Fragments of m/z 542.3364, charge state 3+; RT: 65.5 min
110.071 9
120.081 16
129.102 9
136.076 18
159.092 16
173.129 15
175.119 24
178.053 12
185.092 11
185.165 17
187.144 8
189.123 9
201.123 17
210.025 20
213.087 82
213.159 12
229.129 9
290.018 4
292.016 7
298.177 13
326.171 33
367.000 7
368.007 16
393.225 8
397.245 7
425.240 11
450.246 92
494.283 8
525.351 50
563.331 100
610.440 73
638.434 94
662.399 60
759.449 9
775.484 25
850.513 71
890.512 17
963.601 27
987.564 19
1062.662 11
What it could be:
1. RVVLGIPDIVIGFAR (prob. 99%)
PTMs: none; Chemical formula: C76H129N21O18; Intensity explained: 81%; Bond coverage: 9 of 14; Species: Felis catus; Measured neutral mass: 1623.987 Da; Order taken from the database: R1-G5, F13-A14
Ion assignments: {"b2-NH3++": 120.081, "y1+": 175.119, "PD-CO internal": 185.092, "VL-CO internal": 185.165, "PD internal": 213.087, "VL internal": 213.159, "y2-NH3+": 229.129, "IPD internal": 326.171, "y3+": 393.225, "PDIV internal": 425.240, "y4+": 450.246, "y9++": 494.283, "b5+": 525.351, "y5+": 563.331, "a6+": 610.440, "b6+": 638.434, "y6+": 662.399, "y7+": 775.484, "b8+": 850.513, "y8+": 890.512, "b9+": 963.601, "y9+": 987.564, "b10+": 1062.662}

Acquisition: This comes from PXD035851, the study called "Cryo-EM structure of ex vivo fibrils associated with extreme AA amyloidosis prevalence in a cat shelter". The sample was sourced from Felis catus. AA amyloid fibrils were extracted post-mortem from the kidney of a domestic short hair cat that died of renal failure in a shelter with high AA amyloidosis prevalence. The fibril extract was analysed by cryo-EM for structure and by LC-MS/MS to identify the fibril protein (serum amyloid A). There is a single proteomics run and no comparison groups. Proteins were proteolysed with trypsin. Fragment spectra were generated by HCD and measured on Q Exactive.